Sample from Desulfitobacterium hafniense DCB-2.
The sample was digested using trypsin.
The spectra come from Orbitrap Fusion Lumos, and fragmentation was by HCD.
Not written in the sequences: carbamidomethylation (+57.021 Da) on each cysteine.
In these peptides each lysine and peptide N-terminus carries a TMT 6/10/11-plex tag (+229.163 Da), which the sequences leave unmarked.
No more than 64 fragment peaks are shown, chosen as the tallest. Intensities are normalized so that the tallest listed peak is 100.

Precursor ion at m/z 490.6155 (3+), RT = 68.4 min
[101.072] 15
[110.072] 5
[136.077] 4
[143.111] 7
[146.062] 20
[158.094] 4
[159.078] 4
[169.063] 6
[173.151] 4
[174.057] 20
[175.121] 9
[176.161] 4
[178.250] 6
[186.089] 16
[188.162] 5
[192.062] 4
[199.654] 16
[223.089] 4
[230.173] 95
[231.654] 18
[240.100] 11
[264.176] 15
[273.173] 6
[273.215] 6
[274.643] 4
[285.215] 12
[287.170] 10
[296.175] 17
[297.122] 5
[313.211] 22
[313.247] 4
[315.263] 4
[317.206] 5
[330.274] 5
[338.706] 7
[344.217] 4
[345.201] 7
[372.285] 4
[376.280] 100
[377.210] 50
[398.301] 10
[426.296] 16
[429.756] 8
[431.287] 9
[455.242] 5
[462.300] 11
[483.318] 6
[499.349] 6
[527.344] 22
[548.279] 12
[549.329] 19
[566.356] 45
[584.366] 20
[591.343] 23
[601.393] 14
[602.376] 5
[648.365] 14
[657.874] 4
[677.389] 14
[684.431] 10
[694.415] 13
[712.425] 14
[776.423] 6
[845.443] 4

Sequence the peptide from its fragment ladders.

Since the precursor at m/z 490.6155 has charge 3+, its neutral mass is 1468.825 Da.

y series | from C-terminus | start H2O + H+ (19.018):
y1 376.280: +357.262 = K(+229.16)
y2 566.356: +190.076 = W(+3.99)
y3 694.415: +128.059 = Q
The last y ion falls 775.42 short of MH+, which corresponds to an unassigned stretch

The b ions, taken from the N-terminus, build up from a proton (1.007):
b1 377.210: +376.203 = M(+15.99) with the terminal +229.16
b3 591.343: +214.133 = tentatively L/I + T, order unknown
b4 648.365: +57.022 = G
b5 776.423: +128.058 = Q
End of the b ladder to MH+ - H2O: 675.40 = an unassigned stretch

Sequence with mass gaps: M(ox){214.133}GQQW(kyn)K.

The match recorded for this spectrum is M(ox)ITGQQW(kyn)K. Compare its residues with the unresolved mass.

The gap of 214.133 is IT, calculated 214.132.
Calculated mass 1468.811 Da; observed 1468.825 Da.

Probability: 90%
Matched peaks: imm Q 101.072 | intact tag 230.173 | y1+ 376.280 | b1+ 377.210 | b2-CH4SO+ 426.296 | a2+ 462.300 | b3-CH4SO+ 527.344 | y2-NH3+ 549.329 | y2+ 566.356 | b4-CH4SO+ 584.366 | b3+ 591.343 | b4+ 648.365 | y3-NH3+ 677.389 | y3+ 694.415 | b5-CH4SO+ 712.425 | b5+ 776.423